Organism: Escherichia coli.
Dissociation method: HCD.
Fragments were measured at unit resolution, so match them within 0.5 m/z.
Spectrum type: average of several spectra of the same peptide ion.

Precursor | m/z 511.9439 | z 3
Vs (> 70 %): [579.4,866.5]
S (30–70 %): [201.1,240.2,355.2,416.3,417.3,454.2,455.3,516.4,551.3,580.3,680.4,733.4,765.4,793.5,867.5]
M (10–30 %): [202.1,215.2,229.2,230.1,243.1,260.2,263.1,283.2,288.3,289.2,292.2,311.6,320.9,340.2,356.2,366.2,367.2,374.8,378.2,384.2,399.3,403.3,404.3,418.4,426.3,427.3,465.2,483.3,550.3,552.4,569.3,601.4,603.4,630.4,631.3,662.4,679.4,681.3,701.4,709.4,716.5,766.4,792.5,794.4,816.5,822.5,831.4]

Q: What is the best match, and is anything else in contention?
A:
* GKPGQTVTWYQLR (0.99)

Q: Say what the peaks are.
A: [(579.4, "y4"), (866.5, "y6"), (765.4, "y5"), (680.4, "b12++"), (867.5, "y6 M+1"), (416.3, "y3"), (580.3, "y4 M+1"), (766.4, "y5 M+1"), (283.2, "b3"), (288.3, "y2"), (569.3, "b6"), (340.2, "b4"), (399.3, "y3-NH3"), (483.3, "y7++")]

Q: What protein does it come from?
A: Uncharacterized protein YaiA (yaiA, P0AAN5), residues 19 to 31.

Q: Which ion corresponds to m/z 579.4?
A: The ion observed at m/z 579.4 is y4. It represents the last 4 residues (YQLR), charge 1+.

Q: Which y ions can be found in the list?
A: y2, y3, y4, y5, y6 and y7.